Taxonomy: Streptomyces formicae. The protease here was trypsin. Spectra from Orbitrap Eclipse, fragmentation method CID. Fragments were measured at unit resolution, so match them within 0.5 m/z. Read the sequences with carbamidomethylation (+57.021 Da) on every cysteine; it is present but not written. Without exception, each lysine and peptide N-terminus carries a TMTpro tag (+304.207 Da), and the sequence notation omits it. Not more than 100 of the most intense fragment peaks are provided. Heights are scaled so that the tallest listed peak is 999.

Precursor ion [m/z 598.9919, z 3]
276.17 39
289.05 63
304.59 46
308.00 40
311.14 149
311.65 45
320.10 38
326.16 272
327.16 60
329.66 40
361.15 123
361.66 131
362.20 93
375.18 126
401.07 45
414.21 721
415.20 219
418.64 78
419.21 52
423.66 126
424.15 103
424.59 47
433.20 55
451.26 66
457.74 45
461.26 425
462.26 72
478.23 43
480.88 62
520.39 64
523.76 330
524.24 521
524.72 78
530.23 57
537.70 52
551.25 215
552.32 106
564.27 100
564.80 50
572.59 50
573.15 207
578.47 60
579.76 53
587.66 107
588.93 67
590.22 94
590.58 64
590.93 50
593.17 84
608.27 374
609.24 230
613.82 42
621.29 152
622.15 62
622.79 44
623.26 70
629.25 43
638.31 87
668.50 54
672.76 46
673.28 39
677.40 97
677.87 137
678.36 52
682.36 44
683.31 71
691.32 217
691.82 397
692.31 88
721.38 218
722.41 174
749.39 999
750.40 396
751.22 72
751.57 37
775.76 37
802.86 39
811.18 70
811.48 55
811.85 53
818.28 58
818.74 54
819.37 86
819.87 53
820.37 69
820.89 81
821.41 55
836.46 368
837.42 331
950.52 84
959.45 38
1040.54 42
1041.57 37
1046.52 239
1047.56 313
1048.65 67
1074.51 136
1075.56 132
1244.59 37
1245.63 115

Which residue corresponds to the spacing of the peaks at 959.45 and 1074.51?
For a gap of 115.06, the match is aspartate (D), with residue mass 115.03.

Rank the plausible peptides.
GVCQPLDLGHPAAR
How sure: 0.99

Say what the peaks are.
ion	m/z
b_3++ or y_9-H2O+++	311.14
y_7++	361.66
b_4++	375.18
y_4	414.21
y_4 isotope	415.20
y_8++	418.64
b_5++	423.66
b_2	461.26
b_2 isotope	462.26
y_10++	524.24
b_7++	537.70
y_5	551.25
y_5 isotope	552.32
y_11++	587.66
y_6-H2O	590.22
y_6	608.27
b_3	621.29
b_3 isotope	622.15
b_9++	622.79
b_10++	691.82
y_7	721.38
b_4	749.39
b_4 isotope	750.40
y_8-NH3	819.37
y_8	836.46
b_6	959.45
y_10	1046.52
b_7	1074.51
b_9	1244.59